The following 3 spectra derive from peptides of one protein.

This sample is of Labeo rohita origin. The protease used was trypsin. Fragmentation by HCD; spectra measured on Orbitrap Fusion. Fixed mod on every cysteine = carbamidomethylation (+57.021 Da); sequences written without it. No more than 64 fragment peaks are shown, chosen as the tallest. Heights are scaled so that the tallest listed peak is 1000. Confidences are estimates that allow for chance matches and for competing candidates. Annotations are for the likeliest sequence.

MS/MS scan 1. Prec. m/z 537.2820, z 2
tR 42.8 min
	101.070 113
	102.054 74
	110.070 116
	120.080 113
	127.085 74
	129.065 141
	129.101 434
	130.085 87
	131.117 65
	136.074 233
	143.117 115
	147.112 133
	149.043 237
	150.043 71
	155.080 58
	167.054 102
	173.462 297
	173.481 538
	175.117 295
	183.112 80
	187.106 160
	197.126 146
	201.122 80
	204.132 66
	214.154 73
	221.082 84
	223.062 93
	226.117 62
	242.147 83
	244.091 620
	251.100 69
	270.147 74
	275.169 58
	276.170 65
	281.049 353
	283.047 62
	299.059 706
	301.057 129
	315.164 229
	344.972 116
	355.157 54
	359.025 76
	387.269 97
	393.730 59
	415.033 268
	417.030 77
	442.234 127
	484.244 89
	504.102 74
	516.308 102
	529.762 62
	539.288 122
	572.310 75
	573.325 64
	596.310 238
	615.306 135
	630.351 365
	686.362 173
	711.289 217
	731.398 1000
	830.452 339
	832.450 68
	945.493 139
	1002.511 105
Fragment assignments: y6 at 731.40; b3 at 244.09; y5 at 630.35; y1 at 175.12; internal VTN at 315.16; b2 at 129.07; y8 at 945.49; a2 at 101.07; y9 at 1002.51; y4 at 516.31; y3 at 387.27; imm E at 102.05
Shortlist: {"AGDVTNELVR": "very high, 99%"}

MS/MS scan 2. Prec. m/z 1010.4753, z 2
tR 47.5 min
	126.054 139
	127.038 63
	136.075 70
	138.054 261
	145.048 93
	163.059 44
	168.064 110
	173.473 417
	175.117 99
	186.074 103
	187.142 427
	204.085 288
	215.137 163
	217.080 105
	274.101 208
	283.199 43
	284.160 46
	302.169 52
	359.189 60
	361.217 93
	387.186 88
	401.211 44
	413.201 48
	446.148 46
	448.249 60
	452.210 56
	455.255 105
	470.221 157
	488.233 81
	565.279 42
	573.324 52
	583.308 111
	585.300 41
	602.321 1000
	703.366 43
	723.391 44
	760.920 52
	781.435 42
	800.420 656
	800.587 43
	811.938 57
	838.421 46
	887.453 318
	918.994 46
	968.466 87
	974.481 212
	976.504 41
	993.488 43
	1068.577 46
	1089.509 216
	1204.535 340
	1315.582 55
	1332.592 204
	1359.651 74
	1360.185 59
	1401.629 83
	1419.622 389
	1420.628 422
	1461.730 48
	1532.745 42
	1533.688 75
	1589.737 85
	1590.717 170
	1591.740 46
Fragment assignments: y6 at 602.32; y8 at 800.42; a2 at 187.14; y14 isotope at 1420.63; y14 at 1419.62; y12 at 1204.54; y9 at 887.45; y11 at 1089.51; y10 at 974.48; internal SEG at 274.10; y13 at 1332.59; b2 at 215.14; b5-H2O at 470.22; b6-H2O at 583.31; internal SE at 217.08; y1 at 175.12; y3 at 361.22; internal ISEG at 387.19; y16 at 1589.74; b5 at 488.23; y4 at 448.25; b3 at 302.17; b4-H2O at 413.20; b3-H2O at 284.16; internal SQDD at 446.15; y7 at 703.37; y6-NH3 at 585.30
Shortlist: {"TISEGLSQDDSSPTPGSSVR": "very high, 99%"}

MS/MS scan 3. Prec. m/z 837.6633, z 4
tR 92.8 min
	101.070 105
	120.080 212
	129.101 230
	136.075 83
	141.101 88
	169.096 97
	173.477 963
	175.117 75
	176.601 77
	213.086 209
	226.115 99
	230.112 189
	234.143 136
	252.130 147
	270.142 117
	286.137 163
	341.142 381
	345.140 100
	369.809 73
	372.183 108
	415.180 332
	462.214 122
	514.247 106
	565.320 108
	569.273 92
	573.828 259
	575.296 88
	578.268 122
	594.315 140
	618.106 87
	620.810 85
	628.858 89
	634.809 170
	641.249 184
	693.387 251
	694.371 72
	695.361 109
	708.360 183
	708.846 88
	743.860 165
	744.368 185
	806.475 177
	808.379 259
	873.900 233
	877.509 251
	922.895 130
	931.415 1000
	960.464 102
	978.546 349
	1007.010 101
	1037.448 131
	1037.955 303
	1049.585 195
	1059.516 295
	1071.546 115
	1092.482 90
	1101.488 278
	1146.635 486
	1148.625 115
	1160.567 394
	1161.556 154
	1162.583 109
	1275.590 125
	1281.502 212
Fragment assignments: b17 2+ at 931.42; y11 at 1146.64; internal PDQ at 341.14; y9 at 978.55; b19 2+ isotope at 1037.96; b20 2+ at 1101.49; b15 2+ at 808.38; y11 2+ at 573.83; y8 at 877.51; y6 at 693.39; b16 2+ at 873.90; y1-H2O at 129.10; b2-H2O 2+ at 120.08; internal DP at 213.09; y10 at 1049.59; b14 2+ isotope at 744.37; b13 2+ at 708.36; y7 at 806.48; b12 2+ at 634.81; b14 2+ at 743.86; internal PAT-H2O at 252.13; y5 at 594.32; y2 at 234.14; b19 2+ at 1037.45; b17-NH3 2+ at 922.90; b11 2+ at 578.27; internal PAT at 270.14; y13 2+ at 695.36; y11-NH3 2+ at 565.32; imm Q at 101.07; internal QP at 226.12; internal PA at 169.10; b11-H2O 2+ at 569.27; b20-H2O 2+ at 1092.48; y12-H2O 2+ at 628.86; internal PA-CO at 141.10
Shortlist: {"KQGSTTDNVSHLFAEMDPDQPATAIVNFVSK": "very high, 99%"}

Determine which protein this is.
Tensin-1 isoform X3 (ROHU_023035, A0A498MRY7).